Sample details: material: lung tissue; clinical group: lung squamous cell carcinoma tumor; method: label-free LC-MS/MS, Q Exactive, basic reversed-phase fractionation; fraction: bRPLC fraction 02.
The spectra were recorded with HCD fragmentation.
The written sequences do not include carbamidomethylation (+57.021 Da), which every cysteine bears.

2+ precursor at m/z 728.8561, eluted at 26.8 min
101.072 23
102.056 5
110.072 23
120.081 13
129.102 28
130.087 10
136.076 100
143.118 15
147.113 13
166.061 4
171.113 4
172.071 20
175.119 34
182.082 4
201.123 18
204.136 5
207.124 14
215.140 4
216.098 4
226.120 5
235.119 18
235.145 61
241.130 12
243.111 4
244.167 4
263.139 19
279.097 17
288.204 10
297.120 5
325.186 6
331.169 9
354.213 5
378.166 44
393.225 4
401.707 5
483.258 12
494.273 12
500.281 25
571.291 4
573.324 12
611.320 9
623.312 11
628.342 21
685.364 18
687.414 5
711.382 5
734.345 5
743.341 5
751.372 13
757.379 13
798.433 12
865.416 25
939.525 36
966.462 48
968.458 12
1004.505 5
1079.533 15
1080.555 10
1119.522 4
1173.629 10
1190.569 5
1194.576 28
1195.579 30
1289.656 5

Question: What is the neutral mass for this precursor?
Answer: Evaluating 2 × (m/z − 1.00728) gives 1455.698 Da.

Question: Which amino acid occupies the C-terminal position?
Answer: It is arginine (R).

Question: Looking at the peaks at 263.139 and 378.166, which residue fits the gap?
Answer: Here the gap is 115.027, a match for aspartate (D) with its residue mass of 115.027.

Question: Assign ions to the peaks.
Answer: 136.076: Imm-Y, 235.145: a2, 966.462: y8, 378.166: b3, 175.119: y1, 1195.579: y10 13C, 1194.576: y10, 865.416: y7, 101.072: Imm-Q, 263.139: b2, 279.097: int. YD, 120.081: Imm-F, 751.372: y6, 494.273: y4, 623.312: y5, 734.345: y6-NH3, 102.056: Imm-E, 393.225: y3, 216.098: int. TN, 215.140: int. IT, 243.111: int. NQ

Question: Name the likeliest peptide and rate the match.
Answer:
1. VYDITNQETFAR, 99%

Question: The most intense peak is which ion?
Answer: m/z 136.076 is identified as Imm-Y, representing the immonium ion of tyrosine.